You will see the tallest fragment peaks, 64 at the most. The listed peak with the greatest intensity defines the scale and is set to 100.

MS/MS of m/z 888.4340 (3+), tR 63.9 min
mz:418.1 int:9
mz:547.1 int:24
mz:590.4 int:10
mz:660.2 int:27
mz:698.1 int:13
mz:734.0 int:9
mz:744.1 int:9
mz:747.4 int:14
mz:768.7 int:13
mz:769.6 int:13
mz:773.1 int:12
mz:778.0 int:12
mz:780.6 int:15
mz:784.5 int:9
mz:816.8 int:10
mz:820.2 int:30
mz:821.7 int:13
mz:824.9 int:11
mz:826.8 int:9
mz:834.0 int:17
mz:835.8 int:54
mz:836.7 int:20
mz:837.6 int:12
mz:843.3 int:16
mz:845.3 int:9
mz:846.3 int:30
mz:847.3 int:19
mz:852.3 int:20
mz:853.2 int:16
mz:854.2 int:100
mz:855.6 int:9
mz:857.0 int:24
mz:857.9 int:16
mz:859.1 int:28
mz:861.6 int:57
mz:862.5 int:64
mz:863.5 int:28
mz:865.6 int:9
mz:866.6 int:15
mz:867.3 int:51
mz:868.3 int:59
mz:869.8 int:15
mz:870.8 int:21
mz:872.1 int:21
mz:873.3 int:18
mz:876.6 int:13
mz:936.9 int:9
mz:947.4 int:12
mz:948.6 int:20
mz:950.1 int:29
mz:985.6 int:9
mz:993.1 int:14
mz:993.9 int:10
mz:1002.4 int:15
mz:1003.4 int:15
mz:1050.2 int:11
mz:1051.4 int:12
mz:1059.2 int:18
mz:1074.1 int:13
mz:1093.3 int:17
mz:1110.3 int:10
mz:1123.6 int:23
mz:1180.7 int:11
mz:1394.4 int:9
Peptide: [+57.0215]-QAQVKENENVINEYSSILEDQR
Est. probability: 0.35
Measured neutral mass: 2662.280 Da
Peak assignments:
418.1,y3
547.1,y4
660.2,y5
734.0,y12^2
859.1,b14^2
947.4,y8
1002.4,b17^2
1050.2,b18-18^2
1059.2,b18^2
1123.6,b19^2

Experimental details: Digestion protease: trypsin. Spectra were acquired by CID fragmentation. Fragment m/z values are accurate only to about 0.5.